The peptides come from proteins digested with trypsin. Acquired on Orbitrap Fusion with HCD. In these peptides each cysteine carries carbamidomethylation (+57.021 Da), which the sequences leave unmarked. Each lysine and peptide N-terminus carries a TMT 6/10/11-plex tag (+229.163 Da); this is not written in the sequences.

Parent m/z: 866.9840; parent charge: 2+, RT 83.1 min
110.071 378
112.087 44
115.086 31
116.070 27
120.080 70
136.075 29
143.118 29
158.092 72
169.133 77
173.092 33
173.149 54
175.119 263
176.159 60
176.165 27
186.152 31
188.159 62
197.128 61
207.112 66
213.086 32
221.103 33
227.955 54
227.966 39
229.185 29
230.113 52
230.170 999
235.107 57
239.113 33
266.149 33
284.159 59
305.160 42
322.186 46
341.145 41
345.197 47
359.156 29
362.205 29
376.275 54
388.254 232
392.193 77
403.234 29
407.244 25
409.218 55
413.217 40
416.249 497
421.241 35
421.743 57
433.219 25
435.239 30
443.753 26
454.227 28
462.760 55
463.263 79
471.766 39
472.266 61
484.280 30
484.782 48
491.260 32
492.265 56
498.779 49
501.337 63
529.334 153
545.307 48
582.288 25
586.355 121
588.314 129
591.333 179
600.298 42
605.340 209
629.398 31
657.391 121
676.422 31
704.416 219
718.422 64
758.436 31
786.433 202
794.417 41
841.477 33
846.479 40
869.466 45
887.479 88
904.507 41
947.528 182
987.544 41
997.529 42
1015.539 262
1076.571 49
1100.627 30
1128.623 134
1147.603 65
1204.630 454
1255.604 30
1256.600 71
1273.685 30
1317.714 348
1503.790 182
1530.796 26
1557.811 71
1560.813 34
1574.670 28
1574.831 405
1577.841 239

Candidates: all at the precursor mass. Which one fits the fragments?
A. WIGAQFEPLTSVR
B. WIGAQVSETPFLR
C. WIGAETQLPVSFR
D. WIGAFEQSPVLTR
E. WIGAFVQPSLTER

Option: C; peptide: WIGAETQLPVSFR.

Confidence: confident
Peak assignments: 112.087: R-NH3 immonium; 120.080: F immonium; 158.092: y1-NH3; 169.133: internal-PV-CO; 175.119: y1; 197.128: internal-PV; 207.112: internal-SF-CO; 230.113: internal-TQ; 230.170: intact tag; 235.107: internal-SF; 266.149: internal-PVS-H2O; 284.159: internal-PVS; 305.160: y2-NH3; 322.186: y2; 341.145: internal-ETQ-H2O; 359.156: internal-ETQ; 388.254: a1; 392.193: y3-NH3; 409.218: y3; 416.249: b1; 491.260: y4-NH3; 501.337: a2; 529.334: b2; 586.355: b3; 588.314: y5-NH3; 605.340: y5; 629.398: a4; 657.391: b4; 718.422: y6; 758.436: a5; 786.433: b5; 846.479: y7; 869.466: b6-H2O; 887.479: b6; 947.528: y8; 987.544: a7; 997.529: b7-H2O; 1015.539: b7; 1076.571: y9; 1100.627: a8; 1128.623: b8; 1147.603: y10; 1204.630: y11; 1317.714: y12